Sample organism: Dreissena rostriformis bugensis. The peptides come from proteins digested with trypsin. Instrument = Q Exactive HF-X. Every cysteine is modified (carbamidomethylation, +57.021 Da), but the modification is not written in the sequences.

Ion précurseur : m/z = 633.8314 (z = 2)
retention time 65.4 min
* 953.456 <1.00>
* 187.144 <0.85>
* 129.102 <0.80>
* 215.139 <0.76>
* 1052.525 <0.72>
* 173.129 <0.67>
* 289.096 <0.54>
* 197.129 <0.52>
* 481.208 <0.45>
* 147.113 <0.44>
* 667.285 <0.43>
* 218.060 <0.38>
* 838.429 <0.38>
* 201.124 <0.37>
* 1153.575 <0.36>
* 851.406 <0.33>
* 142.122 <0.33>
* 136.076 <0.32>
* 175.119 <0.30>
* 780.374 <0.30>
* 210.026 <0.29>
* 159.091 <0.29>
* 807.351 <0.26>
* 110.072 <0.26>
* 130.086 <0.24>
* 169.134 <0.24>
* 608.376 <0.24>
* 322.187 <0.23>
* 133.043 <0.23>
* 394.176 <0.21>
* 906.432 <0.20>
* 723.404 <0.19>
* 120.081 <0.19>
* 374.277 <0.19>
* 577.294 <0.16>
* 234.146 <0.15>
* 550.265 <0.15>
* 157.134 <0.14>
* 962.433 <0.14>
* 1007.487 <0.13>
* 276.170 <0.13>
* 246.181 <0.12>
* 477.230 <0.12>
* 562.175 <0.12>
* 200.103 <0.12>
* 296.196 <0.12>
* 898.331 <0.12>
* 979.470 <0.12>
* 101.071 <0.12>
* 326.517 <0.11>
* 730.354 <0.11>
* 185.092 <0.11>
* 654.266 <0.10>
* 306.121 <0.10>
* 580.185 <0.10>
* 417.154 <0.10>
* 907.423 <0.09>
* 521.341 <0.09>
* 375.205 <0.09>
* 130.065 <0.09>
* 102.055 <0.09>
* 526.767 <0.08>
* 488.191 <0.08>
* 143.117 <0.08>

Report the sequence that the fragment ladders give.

Converting the precursor at m/z 633.8314 (2+) to neutral mass gives 1265.648 Da.

y ladder, starting at 19.018 for water plus a proton, read from the C-terminus:
y1 147.113: +128.095 = K
y2 246.181: +99.068 = V
y3 374.277: +128.096 = K
y4 521.341: +147.064 = F
y5 608.376: +87.035 = S
y6 723.404: +115.028 = D
y7 838.429: +115.025 = D
y8 953.456: +115.027 = D
y9 1052.525: +99.069 = V
y10 1153.575: +101.050 = T
From the last y ion to the intact peptide (MH+): 113.08 = L/I

Matched peptide: ITVDDDSFKVK. Calculated mass: 1265.650 Da. Caveat: nothing in these steps tells L from I.

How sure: near certain
Assignments:
- imm. F, 120.081
- y1-H2O, 129.102
- y1-NH3, 130.086
- y1, 147.113
- int TV-CO, 173.129
- a2, 187.144
- b2-H2O, 197.129
- int TV, 201.124
- b2, 215.139
- y2, 246.181
- int FK, 276.170
- b3-H2O, 296.196
- y3, 374.277
- y8++, 477.230
- y4, 521.341
- y9++, 526.767
- y10++, 577.294
- y5, 608.376
- y6, 723.404
- y7, 838.429
- y8, 953.456
- y9, 1052.525
- y10, 1153.575
Apparently also in the isolation window: CGAQALWSCSK/2 at m/z 634.28, with b2 218.060, y2 234.146, b3 289.096, y3 394.176, b4 417.154, y4 481.208, b5 488.191, y5 667.285, y6 780.374, y7 851.406, y8 979.470